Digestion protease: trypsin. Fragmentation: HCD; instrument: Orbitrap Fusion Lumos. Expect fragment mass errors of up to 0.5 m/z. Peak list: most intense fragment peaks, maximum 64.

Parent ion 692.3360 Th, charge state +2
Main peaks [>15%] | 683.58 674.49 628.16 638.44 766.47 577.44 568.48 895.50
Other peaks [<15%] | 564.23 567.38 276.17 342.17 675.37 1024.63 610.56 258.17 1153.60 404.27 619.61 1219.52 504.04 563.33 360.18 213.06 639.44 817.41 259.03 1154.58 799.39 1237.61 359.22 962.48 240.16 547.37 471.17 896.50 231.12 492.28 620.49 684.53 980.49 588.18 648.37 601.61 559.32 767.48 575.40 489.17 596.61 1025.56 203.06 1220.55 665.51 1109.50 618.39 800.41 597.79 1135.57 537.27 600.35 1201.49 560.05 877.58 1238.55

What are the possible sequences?
ETEEEKAYKEK 0.99

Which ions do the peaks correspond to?
a2 (203.06); b2-H2O (213.06); b2 (231.12); y2-H2O (258.17); y2 (276.17); b3-H2O (342.17); b3 (360.18); y3 (404.27); b4-H2O (471.17); b4 (489.17); y4 (567.38); y9-H2O^2 (568.48); y9^2 (577.44); b5-H2O (600.35); b5 (618.39); y10^2 (628.16); y5 (638.44); y5 isotope (639.44); precursor-H2O^2 (683.58); y6 (766.47); y6 isotope (767.48); b7-H2O (799.39); b7 (817.41); y7-H2O (877.58); y7 (895.50); y7 isotope (896.50); b8-H2O (962.48); b8 (980.49); y8 (1024.63); y8 isotope (1025.56); y9-H2O (1135.57); y9 (1153.60); y9 isotope (1154.58); b10-H2O (1219.52)

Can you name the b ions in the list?
b2, b3, b4, b5, b7 and b8.

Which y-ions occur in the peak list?
y2, y3, y4, y5, y6, y7, y8, y9 and y10.

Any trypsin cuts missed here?
Number missed: 2, directly after K6 and K9.

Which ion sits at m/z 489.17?
Ion b4 is the peak at m/z 489.17: the first 4 residues (ETEE), charge 1+.